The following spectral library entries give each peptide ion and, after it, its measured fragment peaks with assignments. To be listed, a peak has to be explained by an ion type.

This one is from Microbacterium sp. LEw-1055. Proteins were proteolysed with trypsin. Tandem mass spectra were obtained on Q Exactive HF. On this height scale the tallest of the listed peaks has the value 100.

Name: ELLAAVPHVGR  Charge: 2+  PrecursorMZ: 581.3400
84.0449 33 immonium E-H2O
86.0969 96 immonium L/I
175.1196 39 y1
215.1384 72 a2
243.1336 52 b2
565.3228 100 y5
735.4260 35 y7
806.4533 15 y8
Match probability: 0.99

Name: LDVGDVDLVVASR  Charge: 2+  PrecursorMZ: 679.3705
175.1185 33 y1
201.1233 36 a2
229.1180 100 b2
272.1240 35 int(DVG)
387.1512 23 int(DVGD)
644.4087 31 y6
759.4340 98 y7
858.5056 23 y8
1030.5465 80 y10
Match probability: 0.99